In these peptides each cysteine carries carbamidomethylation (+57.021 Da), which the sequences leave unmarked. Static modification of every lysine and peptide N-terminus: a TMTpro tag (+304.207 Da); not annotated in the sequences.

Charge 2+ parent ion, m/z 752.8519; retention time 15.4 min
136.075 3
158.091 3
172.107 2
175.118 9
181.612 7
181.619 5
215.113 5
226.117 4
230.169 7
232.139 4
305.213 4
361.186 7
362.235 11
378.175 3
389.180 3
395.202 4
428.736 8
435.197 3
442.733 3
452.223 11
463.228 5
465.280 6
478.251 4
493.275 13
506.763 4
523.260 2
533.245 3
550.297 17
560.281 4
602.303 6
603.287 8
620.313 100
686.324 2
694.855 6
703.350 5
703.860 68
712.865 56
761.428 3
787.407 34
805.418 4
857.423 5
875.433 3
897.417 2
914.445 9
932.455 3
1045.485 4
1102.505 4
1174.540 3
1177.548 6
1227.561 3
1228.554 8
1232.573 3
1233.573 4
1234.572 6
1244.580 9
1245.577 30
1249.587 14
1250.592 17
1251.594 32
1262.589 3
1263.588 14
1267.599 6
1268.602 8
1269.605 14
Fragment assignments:
y1+ +R: 175.118
y2+ +G: 232.139
y3+ +Y: 395.202
y4+ +G: 452.223
y5+ +A: 523.260
y6+ +P: 620.313
b1+ +G: 362.235
b2+ +M: 493.275
b3+ +G: 550.297
y1-NH3+: 158.091
y2-NH3+: 215.113
y3-NH3+: 378.175
y4-NH3+: 435.197
y6-NH3+: 603.287
y7-H3PO4+: 703.350
y9-H3PO4+: 857.423
y10-H3PO4+: 914.445
y11-H3PO4+: 1045.485
b6-H3PO4+: 787.407
a2+: 465.280
prec-H3PO4++: 703.860
internal PAG: 226.117
internal PAGY: 389.180
Imm-Y: 136.075
cleaved tag: 305.213
Best hit: GMGPGT(ph)PAGYGR
ID confidence: 0.99
PTMs: phosphorylation on T6 | Elemental formula: C55[13C]7H99N16[15N]2O21PS | Precursor mass error: +1.8 ppm | Share of listed intensity explained: 51% | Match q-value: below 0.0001 | Source protein: Splicing factor, proline- and glutamine-rich (SFPQ, P23246) | Residues: 682-693 | Protein's organism: Homo sapiens | Observed mass: 1503.689 Da

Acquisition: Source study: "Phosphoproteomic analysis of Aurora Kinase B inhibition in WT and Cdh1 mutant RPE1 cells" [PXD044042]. Sample organism: Homo sapiens. Enzyme used for proteolysis: trypsin. Instrument used: Orbitrap Eclipse. Fragmentation used: HCD.